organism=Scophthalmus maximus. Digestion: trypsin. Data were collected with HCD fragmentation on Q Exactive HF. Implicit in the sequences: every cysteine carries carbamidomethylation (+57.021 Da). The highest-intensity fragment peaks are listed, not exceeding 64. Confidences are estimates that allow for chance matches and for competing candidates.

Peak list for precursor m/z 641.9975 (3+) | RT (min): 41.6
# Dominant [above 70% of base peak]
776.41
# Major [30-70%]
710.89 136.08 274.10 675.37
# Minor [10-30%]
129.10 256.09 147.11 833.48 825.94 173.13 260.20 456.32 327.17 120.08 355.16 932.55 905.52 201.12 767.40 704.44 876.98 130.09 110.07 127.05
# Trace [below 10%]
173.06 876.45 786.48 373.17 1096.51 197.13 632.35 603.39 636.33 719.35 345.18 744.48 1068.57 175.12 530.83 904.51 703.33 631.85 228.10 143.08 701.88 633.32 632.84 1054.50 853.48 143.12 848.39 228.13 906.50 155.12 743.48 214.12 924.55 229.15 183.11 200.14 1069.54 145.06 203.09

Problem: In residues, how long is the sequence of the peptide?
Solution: Residue count: 18.

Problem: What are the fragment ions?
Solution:
* 147.11 = y1
* 260.20 = y2
* 456.32 = y4
* 603.39 = y5
* 704.44 = y6
* 833.48 = y7
* 932.55 = y8
* 530.83 = y9 2+
* 631.85 = y11 2+
* 675.37 = y12 2+
* 710.89 = y13 2+
* 776.41 = y14 2+
* 825.94 = y15 2+
* 173.06 = b2
* 274.10 = b3
* 373.17 = b4
* 129.10 = y1-H2O
* 130.09 = y1-NH3
* 701.88 = y13-H2O 2+
* 767.40 = y14-H2O 2+
* 256.09 = b3-H2O
* 355.16 = b4-H2O
* 145.06 = a2
* 345.18 = a4
* 173.13 = TV-CO internal
* 183.11 = TV-H2O internal
* 197.13 = PV internal
* 201.12 = TV internal
* 203.09 = MA internal
* 120.08 = immonium F
* 632.35 = y11 2+ M+1

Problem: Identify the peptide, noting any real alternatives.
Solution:
1) GDTVMASSDKVETFPVLK (confidence 99%)

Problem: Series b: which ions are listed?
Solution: b2, b3 and b4.

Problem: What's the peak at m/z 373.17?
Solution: The signal at m/z 373.17 corresponds to b4, namely the first 4 residues (GDTV), charge 1+.